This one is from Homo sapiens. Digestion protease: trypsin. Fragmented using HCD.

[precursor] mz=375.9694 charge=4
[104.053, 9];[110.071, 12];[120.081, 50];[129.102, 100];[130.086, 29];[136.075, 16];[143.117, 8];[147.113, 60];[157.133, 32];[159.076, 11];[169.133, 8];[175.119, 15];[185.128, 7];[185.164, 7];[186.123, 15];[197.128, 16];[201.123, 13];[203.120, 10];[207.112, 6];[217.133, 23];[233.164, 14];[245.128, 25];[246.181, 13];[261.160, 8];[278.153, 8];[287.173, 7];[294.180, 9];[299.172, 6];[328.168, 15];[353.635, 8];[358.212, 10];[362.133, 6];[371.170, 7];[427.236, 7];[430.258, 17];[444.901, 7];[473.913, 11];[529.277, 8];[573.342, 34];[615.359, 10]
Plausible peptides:
1. PFLNGLTGKPVMVK (confidence 99%)
Modified residues: none
Formula: C70H117N17O17S
Calculated mass: 1499.8534 Da
Error: -3.3 ppm
Matched intensity: 71%
Protein: Small nuclear ribonucleoprotein F (SNRPF, P62306)
Protein's organism: Homo sapiens
Measured neutral mass: 1499.848 Da
Stretches of unproven order: P1-F2, N4-G5, T7-K9, P10-M12
Fragment annotation:
m/z 104.053: immonium M
m/z 120.081: immonium F
m/z 129.102: y1-H2O
m/z 130.086: y1-NH3
m/z 147.113: y1
m/z 159.076: int TG
m/z 169.133: int PV-CO
m/z 186.123: int GK
m/z 197.128: int PV
m/z 217.133: a2
m/z 233.164: int FL-CO
m/z 245.128: b2
m/z 246.181: y2
m/z 261.160: int FL
m/z 287.173: y5++
m/z 328.168: int PVM
m/z 358.212: b3
m/z 427.236: int PVMV
m/z 430.258: y8++
m/z 529.277: b5
m/z 573.342: y5